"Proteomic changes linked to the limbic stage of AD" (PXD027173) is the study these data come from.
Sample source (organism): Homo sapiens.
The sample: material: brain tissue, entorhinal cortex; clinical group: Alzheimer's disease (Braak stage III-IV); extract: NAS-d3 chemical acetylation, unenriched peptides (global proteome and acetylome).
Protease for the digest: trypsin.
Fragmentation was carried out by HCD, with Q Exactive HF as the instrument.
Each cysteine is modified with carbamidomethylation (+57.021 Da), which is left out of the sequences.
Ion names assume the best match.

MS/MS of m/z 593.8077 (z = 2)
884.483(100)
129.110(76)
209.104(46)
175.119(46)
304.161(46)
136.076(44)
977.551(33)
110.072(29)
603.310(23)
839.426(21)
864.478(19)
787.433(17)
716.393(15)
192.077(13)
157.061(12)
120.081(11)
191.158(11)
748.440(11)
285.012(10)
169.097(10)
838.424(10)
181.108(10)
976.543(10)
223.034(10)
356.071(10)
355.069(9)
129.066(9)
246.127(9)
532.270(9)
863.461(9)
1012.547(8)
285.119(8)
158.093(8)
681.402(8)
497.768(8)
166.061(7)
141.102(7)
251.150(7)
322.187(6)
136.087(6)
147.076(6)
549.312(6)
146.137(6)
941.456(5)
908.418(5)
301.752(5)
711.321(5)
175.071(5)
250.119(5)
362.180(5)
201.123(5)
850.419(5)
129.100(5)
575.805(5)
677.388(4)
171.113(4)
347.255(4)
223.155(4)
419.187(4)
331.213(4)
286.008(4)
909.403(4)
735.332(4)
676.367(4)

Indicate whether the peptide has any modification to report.
No modifications to list.

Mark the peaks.
- 147.08: a2
- 157.06: b2-H2O
- 158.09: y1-NH3
- 175.07: b2
- 175.12: y1
- 285.12: b3-H2O
- 304.16: y2
- 419.19: y3
- 497.77: y9-H2O++
- 532.27: y4
- 603.31: y5
- 716.39: y6
- 787.43: y7
- 884.48: y8
- 1012.55: y9

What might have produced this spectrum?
{"SSQPALALDER": "99%"}